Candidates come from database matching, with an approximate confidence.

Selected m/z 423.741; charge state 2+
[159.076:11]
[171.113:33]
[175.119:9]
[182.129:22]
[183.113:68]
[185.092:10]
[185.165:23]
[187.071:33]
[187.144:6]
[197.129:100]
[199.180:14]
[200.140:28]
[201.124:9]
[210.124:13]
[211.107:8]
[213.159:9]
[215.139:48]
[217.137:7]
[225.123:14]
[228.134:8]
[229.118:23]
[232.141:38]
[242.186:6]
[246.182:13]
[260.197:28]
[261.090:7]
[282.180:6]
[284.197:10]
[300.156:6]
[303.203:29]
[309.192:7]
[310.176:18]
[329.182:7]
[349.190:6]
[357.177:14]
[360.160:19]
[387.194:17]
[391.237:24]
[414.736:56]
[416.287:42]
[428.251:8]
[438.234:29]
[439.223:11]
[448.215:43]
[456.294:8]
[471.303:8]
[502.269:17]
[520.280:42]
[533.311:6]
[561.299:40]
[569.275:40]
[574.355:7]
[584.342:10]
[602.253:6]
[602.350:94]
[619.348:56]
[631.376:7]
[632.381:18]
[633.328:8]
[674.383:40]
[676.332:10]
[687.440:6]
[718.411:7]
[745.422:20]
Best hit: QVVEMIK
Reliability: 99%
Modified residues: none | Molecular formula: C37H67N9O11S | Calculated monoisotopic mass: 845.4681 Da | Backbone bonds with an ion: 5 of 6 | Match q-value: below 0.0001 | Protein match: Rhodanese domain-containing protein (aq_1599, O67534) | Taxon: Aquifex aeolicus
Peak labels:
mz,ion
619.348,y5
414.736,p-H2O²⁺
520.280,y4
569.275,b5-H2O
438.234,b4-H2O
260.197,y2
200.140,a2
391.237,y3
360.160,int VEM
310.176,y5²⁺
502.269,y4-H2O
210.124,b2-H2O
439.223,b4-NH3
211.107,b2-NH3
228.134,b2
309.192,b3-H2O
718.411,y6
242.186,y2-H2O
Likely also present: VALITDGR, 2+, precursor 422.75. Ions: b2 171.113, y1 175.119, y2 232.141, b3 284.197, y4 448.215, y5 561.299, y6 674.383, y7 745.422

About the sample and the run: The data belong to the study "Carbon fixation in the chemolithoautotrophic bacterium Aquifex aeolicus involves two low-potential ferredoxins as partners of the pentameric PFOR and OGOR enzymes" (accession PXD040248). Biological source: Aquifex aeolicus. The enzyme used for digestion was trypsin. These are HCD spectra acquired on Q Exactive.